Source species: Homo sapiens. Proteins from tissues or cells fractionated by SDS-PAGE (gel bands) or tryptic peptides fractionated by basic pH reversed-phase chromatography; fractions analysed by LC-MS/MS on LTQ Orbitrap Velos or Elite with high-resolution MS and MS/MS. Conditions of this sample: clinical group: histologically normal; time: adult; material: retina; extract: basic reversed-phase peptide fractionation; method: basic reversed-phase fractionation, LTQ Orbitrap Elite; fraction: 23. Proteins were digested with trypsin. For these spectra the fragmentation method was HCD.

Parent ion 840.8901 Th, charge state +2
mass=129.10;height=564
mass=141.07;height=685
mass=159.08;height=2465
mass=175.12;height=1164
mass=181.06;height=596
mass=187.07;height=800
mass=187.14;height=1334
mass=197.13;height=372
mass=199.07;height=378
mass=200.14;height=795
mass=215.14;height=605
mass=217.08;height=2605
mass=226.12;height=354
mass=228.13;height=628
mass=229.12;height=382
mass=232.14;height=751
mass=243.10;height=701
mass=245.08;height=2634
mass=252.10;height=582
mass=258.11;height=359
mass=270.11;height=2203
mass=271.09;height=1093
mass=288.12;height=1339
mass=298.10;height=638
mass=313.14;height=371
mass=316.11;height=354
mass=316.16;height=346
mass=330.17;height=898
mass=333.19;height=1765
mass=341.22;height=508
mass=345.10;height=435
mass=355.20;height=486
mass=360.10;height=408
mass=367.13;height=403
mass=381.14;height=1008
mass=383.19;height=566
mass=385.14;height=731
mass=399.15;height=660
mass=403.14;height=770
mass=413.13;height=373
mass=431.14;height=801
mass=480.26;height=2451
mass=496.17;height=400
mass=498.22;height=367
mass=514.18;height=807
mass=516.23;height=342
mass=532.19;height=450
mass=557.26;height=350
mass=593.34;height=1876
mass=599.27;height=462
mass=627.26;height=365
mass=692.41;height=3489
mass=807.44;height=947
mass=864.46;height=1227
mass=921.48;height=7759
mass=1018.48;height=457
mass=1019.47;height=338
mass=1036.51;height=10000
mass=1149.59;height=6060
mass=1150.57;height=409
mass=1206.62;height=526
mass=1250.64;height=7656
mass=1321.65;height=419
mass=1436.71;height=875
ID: DEN[Deamidated]ATLDGGDVLFTGR (confidence 99%)
Mods: deamidation on N3; Precursor mass error: +1.1 ppm; Share of listed intensity explained: 83%; From protein: N(G),N(G)-dimethylarginine dimethylaminohydrolase 1 (DDAH1, O94760); Taxon: Homo sapiens; Observed mass: 1679.766 Da
Fragment assignments:
175.12: y1
232.14: y2
333.19: y3
480.26: y4
593.34: y5
692.41: y6
807.44: y7
864.46: y8
921.48: y9
1036.51: y10
1149.59: y11
1250.64: y12
1436.71: y14
245.08: b2
360.10: b3
431.14: b4
532.19: b5
316.16: y3-NH3
1019.47: y10-NH3
413.13: b4-H2O
514.18: b5-H2O
627.26: b6-H2O
217.08: a2
403.14: a4
141.07: internal TG-H2O
159.08: internal TG
187.07: internal N[Deamidated]A
187.14: internal TL-CO
197.13: internal TL-H2O
215.14: internal TL
229.12: internal LD
270.11: internal N[Deamidated]AT-H2O
288.12: internal N[Deamidated]AT
298.10: internal EN[Deamidated]A-H2O
316.11: internal EN[Deamidated]A
330.17: internal TLD
345.10: internal DGGD